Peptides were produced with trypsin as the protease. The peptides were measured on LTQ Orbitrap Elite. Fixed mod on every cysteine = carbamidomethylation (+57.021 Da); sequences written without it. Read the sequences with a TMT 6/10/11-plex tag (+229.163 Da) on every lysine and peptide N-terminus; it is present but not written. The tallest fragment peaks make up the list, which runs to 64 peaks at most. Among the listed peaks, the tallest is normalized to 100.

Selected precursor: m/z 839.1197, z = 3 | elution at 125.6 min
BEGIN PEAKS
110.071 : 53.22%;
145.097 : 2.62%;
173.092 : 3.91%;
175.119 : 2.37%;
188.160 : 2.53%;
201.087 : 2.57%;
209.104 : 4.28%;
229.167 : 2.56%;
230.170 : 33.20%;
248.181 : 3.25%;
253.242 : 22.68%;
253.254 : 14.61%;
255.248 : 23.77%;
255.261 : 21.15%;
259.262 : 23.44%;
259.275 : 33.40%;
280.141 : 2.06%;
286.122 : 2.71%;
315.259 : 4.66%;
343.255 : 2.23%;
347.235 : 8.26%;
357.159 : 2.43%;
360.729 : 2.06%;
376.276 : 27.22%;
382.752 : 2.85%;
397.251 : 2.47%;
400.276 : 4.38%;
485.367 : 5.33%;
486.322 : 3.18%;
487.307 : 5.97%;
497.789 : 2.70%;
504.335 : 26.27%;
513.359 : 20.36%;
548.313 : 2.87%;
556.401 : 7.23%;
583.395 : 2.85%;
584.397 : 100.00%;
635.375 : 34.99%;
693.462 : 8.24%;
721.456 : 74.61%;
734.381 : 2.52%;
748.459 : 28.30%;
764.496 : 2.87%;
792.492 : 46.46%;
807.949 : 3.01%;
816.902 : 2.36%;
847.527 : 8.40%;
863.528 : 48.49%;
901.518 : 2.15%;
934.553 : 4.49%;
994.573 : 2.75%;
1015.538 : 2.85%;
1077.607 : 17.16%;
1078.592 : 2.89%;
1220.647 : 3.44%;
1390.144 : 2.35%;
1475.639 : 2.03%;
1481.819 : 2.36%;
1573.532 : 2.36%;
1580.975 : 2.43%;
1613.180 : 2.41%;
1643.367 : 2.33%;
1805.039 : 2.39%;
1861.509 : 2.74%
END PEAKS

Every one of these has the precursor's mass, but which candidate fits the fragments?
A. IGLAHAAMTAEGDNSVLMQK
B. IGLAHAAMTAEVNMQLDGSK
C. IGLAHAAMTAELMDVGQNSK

It is A, IGLAHAAMTAEGDNSVLMQK. Counting the matched b and y ions gives 18 for A, 12 for B and 12 for C.

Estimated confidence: very high
Annotation: {"imm. H": 110.071, "int TA-CO": 145.097, "int TA": 173.092, "int AE": 201.087, "int AH": 209.104, "tag ion": 230.170, "int AHA": 280.141, "a1+": 315.259, "b1+": 343.255, "y1+": 376.276, "b2+": 400.276, "a3+": 485.367, "y2-H2O+": 486.322, "y2-NH3+": 487.307, "b8++": 497.789, "y2+": 504.335, "b3+": 513.359, "b9++": 548.313, "a4+": 556.401, "b4+": 584.397, "y3+": 635.375, "a5+": 693.462, "b5+": 721.456, "b13++": 734.381, "y4+": 748.459, "a6+": 764.496, "b6+": 792.492, "y5+": 847.527, "b7+": 863.528, "y6+": 934.553, "b8+": 994.573, "b9-H2O+": 1077.607, "y9+": 1220.647}